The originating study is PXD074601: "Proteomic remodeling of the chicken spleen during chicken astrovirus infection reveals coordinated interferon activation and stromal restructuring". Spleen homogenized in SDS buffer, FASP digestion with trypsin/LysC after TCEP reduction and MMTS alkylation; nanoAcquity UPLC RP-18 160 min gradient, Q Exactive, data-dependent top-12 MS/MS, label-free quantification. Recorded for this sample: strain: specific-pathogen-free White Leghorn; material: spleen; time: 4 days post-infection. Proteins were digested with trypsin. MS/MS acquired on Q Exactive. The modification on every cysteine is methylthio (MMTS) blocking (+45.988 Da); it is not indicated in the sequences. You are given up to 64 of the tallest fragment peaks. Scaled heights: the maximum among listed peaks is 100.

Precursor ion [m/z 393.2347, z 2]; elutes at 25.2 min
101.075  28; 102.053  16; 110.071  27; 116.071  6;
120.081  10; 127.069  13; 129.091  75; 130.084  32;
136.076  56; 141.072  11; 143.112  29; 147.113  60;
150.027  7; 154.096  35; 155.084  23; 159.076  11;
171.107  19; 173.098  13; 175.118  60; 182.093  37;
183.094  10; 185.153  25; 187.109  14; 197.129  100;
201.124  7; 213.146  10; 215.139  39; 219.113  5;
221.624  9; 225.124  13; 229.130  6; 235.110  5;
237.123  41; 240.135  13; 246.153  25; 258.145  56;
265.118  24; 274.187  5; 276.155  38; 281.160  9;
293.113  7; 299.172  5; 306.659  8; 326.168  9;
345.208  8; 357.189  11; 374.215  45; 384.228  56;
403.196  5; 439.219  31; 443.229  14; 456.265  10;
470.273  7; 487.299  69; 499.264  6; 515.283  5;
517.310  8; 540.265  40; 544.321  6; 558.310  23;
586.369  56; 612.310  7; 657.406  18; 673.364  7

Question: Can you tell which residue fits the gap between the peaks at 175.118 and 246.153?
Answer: It works out to 71.035, which fits alanine (A) (residue mass 71.037).

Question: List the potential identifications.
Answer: QAVLQAR [0.99]

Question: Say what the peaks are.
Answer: y1 = 175.12; b2-H2O = 182.09; b2-H2O isotope = 183.09; y2-NH3 = 229.13; y2 = 246.15; b3-H2O = 281.16; b3 = 299.17; y3-NH3 = 357.19; y3 = 374.22; precursor-H2O++ = 384.23; y4-NH3 = 470.27; y4 = 487.30; y5 = 586.37; y6 = 657.41

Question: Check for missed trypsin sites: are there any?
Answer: No.

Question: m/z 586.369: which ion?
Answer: Peak m/z 586.369 -> y5: the last 5 residues (VLQAR), charge 1+.

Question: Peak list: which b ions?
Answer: b3.

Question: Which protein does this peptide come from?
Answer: Glutamine--tRNA ligase (RCJMB04_22h1, Q5F3C0), residues 41 to 47 (other genes whose proteins hold it: 1).